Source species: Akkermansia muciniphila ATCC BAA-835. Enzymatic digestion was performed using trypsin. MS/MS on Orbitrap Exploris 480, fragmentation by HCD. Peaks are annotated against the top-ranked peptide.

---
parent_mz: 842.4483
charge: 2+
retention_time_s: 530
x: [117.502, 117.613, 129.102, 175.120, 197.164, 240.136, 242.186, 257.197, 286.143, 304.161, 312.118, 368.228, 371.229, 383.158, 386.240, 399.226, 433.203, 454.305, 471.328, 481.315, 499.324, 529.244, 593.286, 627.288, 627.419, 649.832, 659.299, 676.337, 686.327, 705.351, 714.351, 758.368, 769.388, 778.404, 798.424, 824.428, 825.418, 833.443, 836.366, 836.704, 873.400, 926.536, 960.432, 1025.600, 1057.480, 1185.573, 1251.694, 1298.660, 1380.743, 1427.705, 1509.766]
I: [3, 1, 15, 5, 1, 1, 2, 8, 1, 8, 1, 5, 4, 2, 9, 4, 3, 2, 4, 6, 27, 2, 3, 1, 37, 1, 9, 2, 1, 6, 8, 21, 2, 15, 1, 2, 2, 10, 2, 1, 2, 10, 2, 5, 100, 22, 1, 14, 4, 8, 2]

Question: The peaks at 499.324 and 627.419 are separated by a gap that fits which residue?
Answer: Observed difference: 128.095. Matching residue: lysine (K). Residue mass: 128.095.

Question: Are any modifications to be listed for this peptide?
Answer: No modifications to list.

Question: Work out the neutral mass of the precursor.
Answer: M = (m/z − 1.00728) × 2 = 1682.882 Da.

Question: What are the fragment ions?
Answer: 175.12 -> y1+, 242.19 -> int IK, 257.20 -> b2+, 304.16 -> y2+, 368.23 -> b3-H2O+, 371.23 -> int KEI, 386.24 -> b3+, 433.20 -> y3+, 471.33 -> a4+, 481.32 -> b4-H2O+, 499.32 -> b4+, 529.24 -> y9++, 593.29 -> y10++, 627.42 -> b5+, 649.83 -> y11++, 659.30 -> y5+, 705.35 -> y12-H2O++, 714.35 -> y12++, 758.37 -> y6+, 778.40 -> y13++, 833.44 -> p-H2O++, 873.40 -> y7+, 926.54 -> b8+, 960.43 -> y8+, 1025.60 -> b9+, 1057.48 -> y9+, 1185.57 -> y10+, 1251.69 -> b11+, 1298.66 -> y11+, 1380.74 -> b12+, 1427.71 -> y12+, 1509.77 -> b13+

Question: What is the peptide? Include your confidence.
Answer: KKEIKPSDVPEEER [0.99]

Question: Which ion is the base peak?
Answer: At m/z 1057.480: y9+, corresponding to the last 9 residues (PSDVPEEER), charge 1+.

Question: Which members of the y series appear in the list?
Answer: y1, y2, y3, y5, y6, y7, y8, y9, y10, y11, y12 and y13.